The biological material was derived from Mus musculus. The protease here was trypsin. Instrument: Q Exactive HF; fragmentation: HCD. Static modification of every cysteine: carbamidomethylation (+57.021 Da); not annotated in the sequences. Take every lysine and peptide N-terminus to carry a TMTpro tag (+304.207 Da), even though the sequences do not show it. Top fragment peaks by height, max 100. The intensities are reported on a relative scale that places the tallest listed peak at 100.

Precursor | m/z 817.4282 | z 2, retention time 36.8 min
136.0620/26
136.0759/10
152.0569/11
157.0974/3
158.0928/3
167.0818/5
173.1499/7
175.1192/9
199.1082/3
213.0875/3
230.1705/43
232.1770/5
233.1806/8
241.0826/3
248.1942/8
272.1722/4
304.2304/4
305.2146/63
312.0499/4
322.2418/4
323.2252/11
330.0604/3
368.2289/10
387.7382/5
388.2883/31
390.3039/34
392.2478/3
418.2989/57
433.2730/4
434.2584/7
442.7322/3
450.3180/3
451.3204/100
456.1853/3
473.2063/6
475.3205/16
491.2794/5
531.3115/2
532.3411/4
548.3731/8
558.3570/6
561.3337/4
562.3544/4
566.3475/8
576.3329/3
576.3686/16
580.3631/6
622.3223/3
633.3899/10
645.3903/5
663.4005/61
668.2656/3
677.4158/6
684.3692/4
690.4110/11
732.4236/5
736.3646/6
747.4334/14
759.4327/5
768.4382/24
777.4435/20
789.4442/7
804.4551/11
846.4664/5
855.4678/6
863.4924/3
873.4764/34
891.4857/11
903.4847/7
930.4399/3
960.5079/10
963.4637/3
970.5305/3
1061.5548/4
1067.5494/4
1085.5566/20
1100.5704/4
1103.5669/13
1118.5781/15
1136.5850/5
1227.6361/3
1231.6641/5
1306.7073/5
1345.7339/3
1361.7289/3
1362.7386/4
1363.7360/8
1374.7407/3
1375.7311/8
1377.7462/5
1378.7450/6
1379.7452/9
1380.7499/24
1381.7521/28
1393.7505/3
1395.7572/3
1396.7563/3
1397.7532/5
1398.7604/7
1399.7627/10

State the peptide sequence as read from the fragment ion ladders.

The precursor at m/z 817.4282 with charge 2+ has a neutral mass of 1632.842 Da.

The y series goes from the C-terminus, and its starting value is water plus a proton (19.018):
y1 451.3204: +432.3026 = K(+304.21)
y2 566.3475: +115.0271 = D
y3 663.4005: +97.0530 = P
Remainder from the last y ion to MH+: 970.45 = residues not identified by this step

b ladder as read from the N-terminus, with a proton (1.007) as the base:
b1 418.2989: +417.2916 = L/I with the terminal +304.21
b2 475.3205: +57.0216 = G
b3 576.3686: +101.0481 = T
b4 633.3899: +57.0213 = G
b5 690.4110: +57.0211 = G
b6 747.4334: +57.0224 = G
b7 804.4551: +57.0217 = G

b 804.4551 plus y 663.4005 differs from the neutral mass plus two protons by 167.00 = S(+79.97)

The matched peptide is LGTGGGGS[Phospho]PDK, calculated mass 1632.837 Da. Telling L from I takes more than these masses.

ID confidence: 99%
Peak assignments:
- 213.0875: int(PD)
- 305.2146: cleaved tag
- 390.3039: a(1)
- 418.2989: b(1)
- 451.3204: y(1)
- 475.3205: b(2)
- 548.3731: a(3)
- 558.3570: b(3)-H2O
- 566.3475: y(2)
- 576.3686: b(3)
- 633.3899: b(4)
- 645.3903: y(3)-H2O
- 663.4005: y(3)
- 690.4110: b(5)
- 732.4236: y(4)-H3PO4
- 747.4334: b(6)
- 768.4382: parent-H3PO4 2+
- 789.4442: y(5)-H3PO4
- 804.4551: b(7)
- 846.4664: y(6)-H3PO4
- 873.4764: b(8)-H3PO4
- 903.4847: y(7)-H3PO4
- 960.5079: y(8)-H3PO4
- 970.5305: b(9)-H3PO4
- 1061.5548: y(9)-H3PO4
- 1085.5566: b(10)-H3PO4
- 1118.5781: y(10)-H3PO4